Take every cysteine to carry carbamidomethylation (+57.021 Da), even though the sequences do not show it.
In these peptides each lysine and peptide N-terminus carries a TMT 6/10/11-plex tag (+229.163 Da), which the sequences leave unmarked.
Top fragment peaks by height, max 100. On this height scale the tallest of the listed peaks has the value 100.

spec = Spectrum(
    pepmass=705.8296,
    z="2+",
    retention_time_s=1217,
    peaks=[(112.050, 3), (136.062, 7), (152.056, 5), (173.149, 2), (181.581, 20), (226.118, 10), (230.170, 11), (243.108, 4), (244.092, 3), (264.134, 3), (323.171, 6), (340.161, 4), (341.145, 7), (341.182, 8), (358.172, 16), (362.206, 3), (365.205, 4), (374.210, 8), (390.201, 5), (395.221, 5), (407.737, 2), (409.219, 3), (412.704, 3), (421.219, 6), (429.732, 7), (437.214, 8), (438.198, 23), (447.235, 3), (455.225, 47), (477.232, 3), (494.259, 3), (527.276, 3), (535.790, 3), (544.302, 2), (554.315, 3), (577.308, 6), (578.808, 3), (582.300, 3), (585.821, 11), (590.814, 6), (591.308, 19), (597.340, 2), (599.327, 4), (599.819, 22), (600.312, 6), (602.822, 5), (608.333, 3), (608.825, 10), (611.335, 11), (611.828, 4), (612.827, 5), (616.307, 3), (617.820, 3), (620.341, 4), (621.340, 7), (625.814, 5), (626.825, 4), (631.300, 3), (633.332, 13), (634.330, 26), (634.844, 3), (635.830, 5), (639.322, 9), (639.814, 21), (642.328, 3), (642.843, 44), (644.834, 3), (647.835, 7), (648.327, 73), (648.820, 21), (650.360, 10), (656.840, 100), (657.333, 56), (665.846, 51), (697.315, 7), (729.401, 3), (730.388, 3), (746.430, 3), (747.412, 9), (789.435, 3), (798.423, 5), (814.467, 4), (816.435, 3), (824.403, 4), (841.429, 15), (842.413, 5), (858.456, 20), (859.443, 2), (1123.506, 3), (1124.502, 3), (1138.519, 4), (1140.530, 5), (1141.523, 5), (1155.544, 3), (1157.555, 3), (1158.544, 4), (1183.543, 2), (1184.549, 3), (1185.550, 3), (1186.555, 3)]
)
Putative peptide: CSRRS(+79.97)PPQN 99%
Modifications: phosphorylation on S5 | Molecular formula: C50[13C]4H93N19[15N]O20PS | Theoretical neutral mass: 1409.6438 Da | Intensity explained: 31% | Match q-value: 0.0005 | Organism: Plasmodium falciparum | Precursor neutral mass: 1409.645 Da
Fragment matches:
y3 358.172
y4 455.225
b1 390.201
b2 477.232
b3 633.332
b4 789.435
b4²⁺ 395.221
y2-H2O 243.108
y2-NH3 244.092
y3-H2O 340.161
y3-NH3 341.145
y4-H2O 437.214
y4-NH3 438.198
b3-NH3 616.307
b5-H3PO4 858.456
b5-H3PO4²⁺ 429.732
b8-H3PO4²⁺ 590.814
a1 362.206
p-H3PO4²⁺ 656.840
p-NH3²⁺ 697.315
internal PPQ 323.171
tag ion 230.170

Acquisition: Sample origin: Plasmodium falciparum 3D7. Recorded for this sample: strain: 3D7 DiCre PP7-HA:loxP; material: schizonts (saponin-lysed parasite pellet); medium: RPMI 1640 with Albumax II in human erythrocytes; extract: SMOAC phosphopeptide enrichment, basic reversed-phase fractionation; tmt channels: vehicle (DMSO) vs rapamycin-induced PP7 disruption, 5 each; fraction: fraction 4. Cleavage enzyme: trypsin. Acquisition: HCD on Orbitrap Eclipse.